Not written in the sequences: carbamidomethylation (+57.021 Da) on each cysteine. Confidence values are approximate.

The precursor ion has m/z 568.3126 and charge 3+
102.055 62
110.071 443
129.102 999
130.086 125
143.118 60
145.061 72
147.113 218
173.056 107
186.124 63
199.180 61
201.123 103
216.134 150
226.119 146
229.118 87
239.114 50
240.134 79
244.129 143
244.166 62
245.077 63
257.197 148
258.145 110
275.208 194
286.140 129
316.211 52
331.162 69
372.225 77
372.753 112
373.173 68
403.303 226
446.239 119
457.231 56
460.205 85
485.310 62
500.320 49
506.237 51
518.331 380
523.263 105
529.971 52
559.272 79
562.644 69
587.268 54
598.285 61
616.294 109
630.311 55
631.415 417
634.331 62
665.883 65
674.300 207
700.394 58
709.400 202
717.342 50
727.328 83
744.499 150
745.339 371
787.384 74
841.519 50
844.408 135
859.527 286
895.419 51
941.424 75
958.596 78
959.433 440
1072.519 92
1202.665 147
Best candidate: unknown
Observed mass: 1701.916 Da

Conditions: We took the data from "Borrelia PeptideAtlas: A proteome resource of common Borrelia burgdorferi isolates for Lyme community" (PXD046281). Source species: Borreliella burgdorferi. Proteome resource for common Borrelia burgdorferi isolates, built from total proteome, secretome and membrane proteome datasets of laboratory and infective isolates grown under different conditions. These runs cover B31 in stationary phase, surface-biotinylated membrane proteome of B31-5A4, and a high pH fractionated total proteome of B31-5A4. Conditions of this sample: run type: fraction series; strain: B31-5A4; extract: total proteome, high pH reversed-phase fractionation; fraction: fraction 10.